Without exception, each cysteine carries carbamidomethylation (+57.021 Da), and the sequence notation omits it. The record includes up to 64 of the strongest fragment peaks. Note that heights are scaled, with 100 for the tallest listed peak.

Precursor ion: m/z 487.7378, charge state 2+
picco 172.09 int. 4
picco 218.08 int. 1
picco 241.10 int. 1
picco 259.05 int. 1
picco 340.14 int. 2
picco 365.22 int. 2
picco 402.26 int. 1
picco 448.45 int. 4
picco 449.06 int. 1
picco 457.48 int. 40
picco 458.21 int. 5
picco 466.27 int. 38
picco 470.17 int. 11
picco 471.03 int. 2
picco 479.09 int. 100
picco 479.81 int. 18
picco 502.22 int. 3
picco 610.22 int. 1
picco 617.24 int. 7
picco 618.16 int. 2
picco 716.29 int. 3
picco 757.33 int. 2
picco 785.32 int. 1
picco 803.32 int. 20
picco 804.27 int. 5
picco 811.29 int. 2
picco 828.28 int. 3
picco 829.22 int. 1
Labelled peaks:
mz,ion
172.09,b1
218.08,y2
259.05,b2
340.14,b3-H2O
365.22,y3
479.09,precursor-H2O²⁺
502.22,y4
610.22,b5
617.24,y5
618.16,y5 M+1
716.29,y6
803.32,y7
804.27,y7 M+1
828.28,b7
829.22,b7 M+1
Best match: [+43.0058]-QSVDHFAK
Reliability: strong
Molecular formula: C42H63N13O14
Monoisotopic mass: 973.4617 Da
Share of listed intensity explained: 55%
Bonds covered: 7 of 7
Protein's organism: Homo sapiens
Measured neutral mass: 973.461 Da

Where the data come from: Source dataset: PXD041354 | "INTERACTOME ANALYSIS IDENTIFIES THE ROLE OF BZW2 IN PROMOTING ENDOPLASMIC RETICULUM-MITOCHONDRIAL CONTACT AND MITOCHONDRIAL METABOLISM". The sample comes from Homo sapiens. Sample conditions: strain: HEK293; material: cells; genotype: stable BZW2 expression; extract: anti-FLAG immunoprecipitation. Digestion of the proteins employed trypsin. Note that the data were acquired on Orbitrap Fusion with CID fragmentation. Expect fragment mass errors of up to 0.5 m/z.